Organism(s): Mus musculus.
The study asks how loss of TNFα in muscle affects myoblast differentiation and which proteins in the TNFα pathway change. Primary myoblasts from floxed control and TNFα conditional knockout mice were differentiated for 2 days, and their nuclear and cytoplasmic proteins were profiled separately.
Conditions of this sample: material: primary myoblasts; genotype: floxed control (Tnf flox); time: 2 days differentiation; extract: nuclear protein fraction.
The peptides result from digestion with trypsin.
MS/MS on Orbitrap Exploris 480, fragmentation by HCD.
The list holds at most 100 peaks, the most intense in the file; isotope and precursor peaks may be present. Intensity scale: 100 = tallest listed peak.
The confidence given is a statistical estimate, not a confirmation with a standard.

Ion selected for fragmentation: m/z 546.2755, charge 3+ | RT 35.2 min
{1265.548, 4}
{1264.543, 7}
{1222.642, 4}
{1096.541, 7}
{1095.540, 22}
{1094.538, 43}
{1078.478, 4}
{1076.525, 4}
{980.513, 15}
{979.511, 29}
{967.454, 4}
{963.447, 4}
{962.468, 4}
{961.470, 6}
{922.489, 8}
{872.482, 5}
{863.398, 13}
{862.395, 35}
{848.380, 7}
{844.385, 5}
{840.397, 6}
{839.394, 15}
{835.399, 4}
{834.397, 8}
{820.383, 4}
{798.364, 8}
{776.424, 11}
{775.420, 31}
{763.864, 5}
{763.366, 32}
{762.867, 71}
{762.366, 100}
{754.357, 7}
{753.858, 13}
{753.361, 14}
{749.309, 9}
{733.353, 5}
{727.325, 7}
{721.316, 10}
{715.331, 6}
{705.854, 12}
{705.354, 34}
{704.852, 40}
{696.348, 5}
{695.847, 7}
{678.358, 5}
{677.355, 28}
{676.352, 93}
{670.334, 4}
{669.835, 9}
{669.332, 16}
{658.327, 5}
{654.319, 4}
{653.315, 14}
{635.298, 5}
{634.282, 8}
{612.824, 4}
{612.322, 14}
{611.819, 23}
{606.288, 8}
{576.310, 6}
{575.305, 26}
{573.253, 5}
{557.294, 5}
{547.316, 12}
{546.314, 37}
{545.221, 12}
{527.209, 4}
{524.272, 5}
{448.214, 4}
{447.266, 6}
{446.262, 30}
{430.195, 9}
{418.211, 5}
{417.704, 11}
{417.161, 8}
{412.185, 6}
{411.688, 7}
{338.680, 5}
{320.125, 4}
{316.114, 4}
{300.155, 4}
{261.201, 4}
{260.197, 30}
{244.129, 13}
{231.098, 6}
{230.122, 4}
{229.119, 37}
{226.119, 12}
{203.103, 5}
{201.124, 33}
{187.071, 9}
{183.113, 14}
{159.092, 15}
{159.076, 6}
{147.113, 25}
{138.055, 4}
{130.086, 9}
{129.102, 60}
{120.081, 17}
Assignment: IDADKDGFVTEGELK - 0.99
Cleavages seen: 13 of 14
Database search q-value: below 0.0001
From protein: Calumenin (Calu, Q6XLQ8)
Protein positions: 80-94
Organism: Mus musculus
Neutral mass: 1635.805 Da
Order not fixed by the main ion series: G12-E13
Interpreted peaks: 120.08 (F immonium) | 129.10 (y(1)-H2O+) | 130.09 (y(1)-NH3+) | 147.11 (y(1)+) | 159.08 (internal DA-CO) | 187.07 (internal DA) | 201.12 (a(2)+) | 203.10 (internal TE-CO) | 229.12 (b(2)+) | 230.12 (b(2)+ iso1) | 231.10 (internal TE) | 244.13 (internal DK) | 260.20 (y(2)+) | 261.20 (y(2)+ iso1) | 300.16 (b(3)+) | 316.11 (internal EGE) | 320.13 (internal DGF) | 338.68 (y(6)++) | 417.16 (internal TEGE) | 430.20 (internal DADK) | 446.26 (y(4)+) | 447.27 (y(4)+ iso1) | 557.29 (y(5)-H2O+) | 575.31 (y(5)+) | 576.31 (y(5)+ iso1) | 611.82 (y(11)++) | 612.32 (y(11)++ iso1) | 612.82 (y(11)++ iso2) | 669.33 (y(12)++) | 669.84 (y(12)++ iso1) | 670.33 (y(12)++ iso2) | 676.35 (y(6)+) | 677.36 (y(6)+ iso1) | 678.36 (y(6)+ iso2) | 695.85 (y(13)-H2O++) | 696.35 (y(13)-H2O++ iso1) | 704.85 (y(13)++) | 705.35 (y(13)++ iso1) | 705.85 (y(13)++ iso2) | 715.33 (b(7)+) | 753.36 (y(14)-H2O++) | 753.86 (y(14)-H2O++ iso1) | 754.36 (y(14)-H2O++ iso2) | 762.37 (y(14)++) | 762.87 (y(14)++ iso1) | 763.37 (y(14)++ iso2) | 763.86 (y(14)++ iso3) | 775.42 (y(7)+) | 776.42 (y(7)+ iso1) | 834.40 (a(8)+) | 835.40 (a(8)+ iso1) | 844.39 (b(8)-H2O+) | 862.40 (b(8)+) | 863.40 (b(8)+ iso1) | 922.49 (y(8)+) | 961.47 (b(9)+) | 962.47 (b(9)+ iso1) | 979.51 (y(9)+) | 980.51 (y(9)+ iso1) | 1076.53 (y(10)-H2O+) | 1094.54 (y(10)+) | 1095.54 (y(10)+ iso1) | 1096.54 (y(10)+ iso2) | 1222.64 (y(11)+)
Probable second peptide in the scan: AEKDEPGAWEETFK (3+, m/z 546.25): 524.27 (y(4)+) | 573.25 (b(5)+) | 653.32 (y(5)+) | 727.33 (b(7)+) | 798.36 (b(8)+) | 839.39 (y(6)+) | 967.45 (y(8)+)